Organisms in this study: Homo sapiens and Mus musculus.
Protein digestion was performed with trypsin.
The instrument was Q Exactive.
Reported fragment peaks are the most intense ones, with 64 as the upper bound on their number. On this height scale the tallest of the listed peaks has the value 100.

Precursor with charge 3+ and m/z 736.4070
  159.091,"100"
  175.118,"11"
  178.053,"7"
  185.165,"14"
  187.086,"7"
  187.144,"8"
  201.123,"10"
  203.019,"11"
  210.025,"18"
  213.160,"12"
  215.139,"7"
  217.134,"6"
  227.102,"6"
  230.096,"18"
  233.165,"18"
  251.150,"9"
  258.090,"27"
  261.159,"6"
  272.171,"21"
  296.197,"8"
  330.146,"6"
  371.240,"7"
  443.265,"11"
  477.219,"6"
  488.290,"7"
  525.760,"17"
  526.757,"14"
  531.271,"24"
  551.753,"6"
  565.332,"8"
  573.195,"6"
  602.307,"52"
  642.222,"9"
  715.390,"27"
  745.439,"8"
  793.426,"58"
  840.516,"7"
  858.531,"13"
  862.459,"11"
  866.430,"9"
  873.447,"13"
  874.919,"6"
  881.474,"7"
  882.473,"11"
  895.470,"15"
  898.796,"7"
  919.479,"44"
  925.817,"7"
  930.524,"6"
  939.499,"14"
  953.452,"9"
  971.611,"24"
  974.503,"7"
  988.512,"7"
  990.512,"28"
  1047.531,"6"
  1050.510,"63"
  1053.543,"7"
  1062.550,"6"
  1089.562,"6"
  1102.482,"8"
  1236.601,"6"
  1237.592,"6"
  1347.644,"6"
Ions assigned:
  565.332 y5
  793.426 y7 +PM
  953.452 y8 +C[+57.0215]
  1050.510 y9 +P
  525.760 y9^2
  1236.601 y10 +W
  745.439 b7
  858.531 b8 +L
  971.611 b9 +L
  201.123 y2-17
  840.516 b8-18
  330.146 int. PMT
  477.219 int. PMTF
  159.091 Imm-W
First choice: TKLSTLTLLWPC[+57.0215]PMTFVAK
Estimated probability: 0.90
Modifications: carbamidomethylation on C12; Formula: C103H167N23O26S2; Calculated monoisotopic mass: 2206.1894 Da; Matched intensity: 35%; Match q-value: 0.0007; Source protein: ATP-dependent RNA helicase DHX30 (DHX30, Q7L2E3); Residues: 275-293; Protein's organism: Homo sapiens